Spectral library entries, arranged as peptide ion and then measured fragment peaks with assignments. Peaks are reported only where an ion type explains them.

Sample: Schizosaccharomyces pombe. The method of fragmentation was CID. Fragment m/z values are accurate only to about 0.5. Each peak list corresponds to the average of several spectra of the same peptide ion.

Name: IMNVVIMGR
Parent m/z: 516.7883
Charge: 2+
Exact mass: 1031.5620
[175.2 9] = y1
[217.1 20] = a2
[232.2 22] = y2
[245.1 25] = b2
[359.1 14] = b3
[363.2 43] = y3
[458.0 81] = b4
[459.0 13] = b4 iso1
[476.3 71] = y4
[507.7 69] = precursor-H2O++
[557.1 49] = b5
[558.1 8] = b5 iso1
[575.3 100] = y5
[576.3 12] = y5 iso1
[674.4 21] = y6
[788.4 97] = y7
[789.4 23] = y7 iso1
[801.3 23] = b7
END
Match confidence: 99%

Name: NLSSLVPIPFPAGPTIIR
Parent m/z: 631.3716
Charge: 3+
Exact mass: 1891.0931
[412.8 59] = y8++ or b8++
[534.9 84] = y10++ or b10++
[586.4 16] = a6
[614.4 70] = b6
[615.5 19] = b6 iso1
[656.5 18] = y6
[689.4 54] = y13++
[789.6 13] = y15++
[824.6 100] = y8 or b8
[833.2 53] = y16++
[859.7 13] = b17++
[1068.7 27] = y10 or b10
END
Match confidence: 99%

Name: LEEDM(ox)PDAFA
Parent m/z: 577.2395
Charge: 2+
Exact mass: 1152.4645
[215.3 4] = a2
[237.1 9] = y2
[308.1 3] = y3
[520.3 95] = y5
[616.3 8] = b5-H2O
[634.3 100] = b5
[635.3 8] = b5 iso1
[782.3 4] = y7
[846.4 5] = b7
[899.3 8] = b8-H2O
[917.4 53] = b8
END
Match confidence: 98%

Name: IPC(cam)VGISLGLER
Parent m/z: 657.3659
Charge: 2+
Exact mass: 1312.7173
[371.3 7] = b3
[442.2 5] = a4
[470.3 6] = b4
[474.4 14] = y4
[475.2 2] = y4 iso1
[527.3 9] = b5
[552.3 6] = y10++
[587.4 8] = y5
[588.5 3] = y5 iso1
[601.0 100] = y11++
[622.3 8] = b6-H2O
[648.5 10] = precursor-H2O++
[674.4 32] = y6
[675.5 6] = y6 iso1
[727.3 3] = b7
[787.4 11] = y7
[788.4 4] = y7 iso1
[844.5 62] = y8
[845.5 18] = y8 iso1
[897.5 3] = b9
[943.5 24] = y9
[944.6 8] = y9 iso1
[1103.6 20] = y10
[1104.6 8] = y10 iso1
END
Match confidence: 99%

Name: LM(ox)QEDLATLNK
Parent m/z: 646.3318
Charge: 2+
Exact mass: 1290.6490
[261.2 16] = y2 or b2
[374.3 10] = y3
[475.3 30] = y4
[518.2 8] = b4
[546.4 21] = y5
[589.8 16] = y10++
[636.9 100] = precursor-H2O++
[659.4 10] = y6
[746.3 9] = b6
[774.4 18] = y7
[817.4 15] = b7
[900.4 8] = b8-H2O
[903.5 16] = y8
[904.5 7] = y8 iso1
[918.5 6] = b8
[1013.5 16] = b9-H2O or y9-H2O
[1014.5 22] = b9-NH3 or y9-NH3
[1031.5 76] = y9 or b9
END
Match confidence: 99%